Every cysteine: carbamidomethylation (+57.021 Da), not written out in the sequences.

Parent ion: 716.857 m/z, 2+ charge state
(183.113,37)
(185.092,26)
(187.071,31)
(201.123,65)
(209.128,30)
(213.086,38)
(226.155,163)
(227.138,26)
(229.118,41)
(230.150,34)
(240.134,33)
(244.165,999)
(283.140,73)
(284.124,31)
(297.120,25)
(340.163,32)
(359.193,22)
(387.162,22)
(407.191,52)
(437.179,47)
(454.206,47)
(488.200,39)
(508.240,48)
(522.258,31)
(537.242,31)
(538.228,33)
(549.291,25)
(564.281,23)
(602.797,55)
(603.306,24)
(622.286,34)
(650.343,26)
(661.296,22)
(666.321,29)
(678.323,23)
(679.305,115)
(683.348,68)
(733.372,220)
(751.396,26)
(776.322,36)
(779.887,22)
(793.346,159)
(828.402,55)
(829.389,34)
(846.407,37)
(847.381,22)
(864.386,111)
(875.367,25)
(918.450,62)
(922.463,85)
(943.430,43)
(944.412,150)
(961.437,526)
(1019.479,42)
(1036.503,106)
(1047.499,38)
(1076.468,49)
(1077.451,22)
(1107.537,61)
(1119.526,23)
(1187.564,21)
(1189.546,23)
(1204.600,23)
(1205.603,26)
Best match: IDPANGNTKYDPK (99%)
Modifications: none
Theoretical neutral mass: 1431.6994 Da
Explained intensity: 47%
Fragment matches: [(244.165, "y2"), (359.193, "y3"), (522.258, "y4"), (650.343, "y5"), (751.396, "y6"), (922.463, "y8"), (1036.503, "y9"), (1107.537, "y10"), (1204.600, "y11"), (602.797, "y11 2+"), (229.118, "b2"), (1189.546, "b11"), (226.155, "y2-H2O"), (227.138, "y2-NH3"), (1019.479, "y9-NH3"), (1187.564, "y11-NH3"), (201.123, "a2"), (283.140, "internal PAN"), (284.124, "internal DPA"), (340.163, "internal PANG"), (387.162, "internal NGNT"), (407.191, "internal KYD"), (454.206, "internal PANGN"), (508.240, "internal TKYD"), (1205.603, "y11 isotope")]

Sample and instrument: Protein digestion was performed with trypsin. Precursors were fragmented using HCD; instrument: Q Exactive.